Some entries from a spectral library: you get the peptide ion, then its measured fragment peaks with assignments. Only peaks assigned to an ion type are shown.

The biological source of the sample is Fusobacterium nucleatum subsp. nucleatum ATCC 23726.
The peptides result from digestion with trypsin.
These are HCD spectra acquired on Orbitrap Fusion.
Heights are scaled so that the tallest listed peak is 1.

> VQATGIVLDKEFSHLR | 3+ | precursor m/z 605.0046
1144.61   1.000 (y9)
793.94   0.892 (y14(2+) isotope)
228.13   0.874 (b2)
793.44   0.816 (y14(2+))
1031.53   0.790 (y8)
1243.68   0.730 (y10)
916.50   0.634 (y7)
788.41   0.605 (y6)
659.36   0.522 (y5)
622.35   0.468 (y10(2+))
211.11   0.445 (b2-NH3)
707.40   0.387 (y12(2+))
758.43   0.383 (y13(2+) isotope)
848.96   0.328 (y15-NH3(2+))
175.12   0.302 (y1)
757.92   0.297 (y13(2+))
212.10   0.262 (int ATG-H2O)
572.81   0.248 (y9(2+))
512.30   0.216 (y4)
516.27   0.209 (y8(2+))
272.16   0.206 (int TGI)
171.11   0.197 (int GI)
458.76   0.158 (y7(2+))
173.09   0.149 (int AT)
230.12   0.138 (int ATG)
848.47   0.137 (y15-H2O(2+))
299.18   0.133 (b3)
425.26   0.129 (y3)
678.89   0.119 (y11(2+))
288.20   0.115 (y2)
371.23   0.099 (int TGIV)
200.14   0.096 (a2)
486.26   0.087 (int LDKE)
Probability correct: 99%

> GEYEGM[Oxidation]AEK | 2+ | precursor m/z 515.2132
136.08   1.000 (imm Y)
551.25   0.588 (y5)
159.08   0.530 (a2)
779.36   0.440 (y7-CH4SO)
187.07   0.402 (b2)
487.25   0.343 (y5-CH4SO)
680.29   0.297 (y6)
843.36   0.270 (y7)
129.10   0.231 (y1-H2O)
147.11   0.219 (y1)
347.19   0.189 (y3)
102.05   0.164 (imm E)
Probability correct: 99%

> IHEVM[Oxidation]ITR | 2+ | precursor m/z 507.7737
700.40   1.000 (y6-CH4SO)
419.23   0.704 (y7-CH4SO(2+))
451.23   0.675 (y7(2+))
251.15   0.583 (b2)
764.40   0.484 (y6)
571.36   0.401 (y5-CH4SO)
110.07   0.356 (imm H)
267.11   0.213 (int HE)
635.35   0.210 (y5)
380.19   0.193 (b3)
223.16   0.188 (a2)
175.12   0.138 (y1)
472.29   0.127 (y4-CH4SO)
239.11   0.074 (int HE-CO)
837.46   0.073 (y7-CH4SO)
536.28   0.053 (y4)
475.77   0.050 (precursor-CH4SO(2+))
249.10   0.046 (int HE-H2O)
259.14   0.041 (y2-NH3)
389.25   0.040 (y3)
901.45   0.036 (y7)
276.17   0.034 (y2)
366.18   0.033 (int HEV)
348.17   0.031 (int HEV-H2O)
442.23   0.028 (y7-H2O(2+))
158.09   0.027 (y1-NH3)
362.19   0.027 (b3-H2O)
746.39   0.021 (y6-H2O)
372.23   0.019 (y3-NH3)
498.77   0.016 (precursor-H2O(2+))
479.26   0.013 (b4)
374.20   0.012 (y6-NH3(2+))
513.21   0.012 (int HEVM[Oxidation])
Probability correct: 99%